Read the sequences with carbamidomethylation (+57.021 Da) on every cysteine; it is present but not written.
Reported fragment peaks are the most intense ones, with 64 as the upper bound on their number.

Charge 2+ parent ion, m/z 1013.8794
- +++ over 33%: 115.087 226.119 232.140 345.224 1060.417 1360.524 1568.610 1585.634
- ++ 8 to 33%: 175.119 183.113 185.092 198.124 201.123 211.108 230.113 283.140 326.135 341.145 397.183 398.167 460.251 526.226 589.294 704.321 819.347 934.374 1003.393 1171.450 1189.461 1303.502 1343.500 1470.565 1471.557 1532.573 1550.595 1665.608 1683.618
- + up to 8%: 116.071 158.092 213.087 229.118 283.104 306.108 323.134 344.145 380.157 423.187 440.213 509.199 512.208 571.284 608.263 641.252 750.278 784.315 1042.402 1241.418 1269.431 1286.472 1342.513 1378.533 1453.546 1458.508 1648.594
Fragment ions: y1 = 175.119, y2 = 232.140, y3 = 345.224, y4 = 460.251, y5 = 589.294, y6 = 704.321, y7 = 819.347, y8 = 934.374, y13 = 1458.508, y15 = 1683.618, b2 = 229.118, b3 = 344.145, y1-17 = 158.092, y5-18 = 571.284, y9-98 = 1003.393, y10-98 = 1060.417, y11-98 = 1189.461, y11-18 = 1269.431, y12-98 = 1303.502, y13-98 = 1360.524, y15-98 = 1585.634, y15-18 = 1665.608, b2-18 = 211.108, b3-18 = 326.135, b4-18 = 423.187, b6-18 = 608.263, a2 = 201.123, internal DP-28 = 185.092, internal PQ-28 = 198.124, internal DP = 213.087, internal PQ = 226.119, internal PQG = 283.140, internal DPQ = 341.145, internal PQGN = 397.183, internal DPQG = 398.167, internal VDPQ = 440.213, internal PQGNE = 526.226
Leading candidate: EVDPQGNEGS[Phospho]DDDEDLGR (high, 99%)
Mods: phosphorylation on S10 | Chemical formula: C75H116N23O41P | Calculated monoisotopic mass: 2025.7437 Da | Backbone bonds with an ion: 11 of 17 | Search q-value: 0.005 | Order taken from the database: E1-V2, P4-Q5, G6-S10

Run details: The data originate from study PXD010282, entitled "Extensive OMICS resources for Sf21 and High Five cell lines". Species listed for the study: Spodoptera frugiperda and Trichoplusia ni. Recorded for this sample: strain: Sf21; material: cells; extract: tryptic peptides, high pH reversed-phase prefractionated; method: MaxQuant Andromeda peak list, HCD FTMS. Proteins were cut into peptides with trypsin. Note that fragments of known charge are reported as if singly charged.